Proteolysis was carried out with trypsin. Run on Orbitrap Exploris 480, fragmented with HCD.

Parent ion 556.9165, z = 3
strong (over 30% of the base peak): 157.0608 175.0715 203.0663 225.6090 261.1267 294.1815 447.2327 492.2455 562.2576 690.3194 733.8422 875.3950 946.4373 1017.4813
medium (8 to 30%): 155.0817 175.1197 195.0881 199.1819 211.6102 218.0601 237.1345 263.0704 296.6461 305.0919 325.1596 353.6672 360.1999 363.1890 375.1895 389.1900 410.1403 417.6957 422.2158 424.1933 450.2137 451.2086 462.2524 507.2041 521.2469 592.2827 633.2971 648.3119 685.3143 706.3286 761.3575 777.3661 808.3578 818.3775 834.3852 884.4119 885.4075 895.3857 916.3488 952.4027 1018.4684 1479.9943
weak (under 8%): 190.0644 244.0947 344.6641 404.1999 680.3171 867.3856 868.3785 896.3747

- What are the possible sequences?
  SDPGTGHAAGGAGADSGQR (firm)

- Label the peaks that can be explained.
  {"y(4)": 447.2327, "y(5)": 562.2576, "y(7)": 690.3194, "y(11)": 946.4373, "y(10)": 875.3950, "a(2)": 175.0715, "y(17)(2+)": 733.8422, "y(12)": 1017.4813, "b(2)": 203.0663, "y(6)": 633.2971, "int PGTGH": 450.2137, "y(9)": 818.3775, "int PGTGHA": 521.2469, "y(8)": 761.3575, "y(1)": 175.1197, "y(3)": 360.1999, "y(16)(2+)": 685.3143, "int GH": 195.0881, "int PG": 155.0817, "int GAD": 244.0947}

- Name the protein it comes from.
  Rap-GAP domain-containing protein (A0A8R2R1G5), residues 1446 to 1464.

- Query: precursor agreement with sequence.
  That is an error of +1.7 ppm, since the calculated m/z is 556.9155.

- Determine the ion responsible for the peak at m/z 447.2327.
  m/z 447.2327 represents y(4), namely the last 4 residues (SGQR), charge 1+.

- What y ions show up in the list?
  y1, y3, y4, y5, y6, y7, y8, y9, y10, y11, y12, y16 and y17.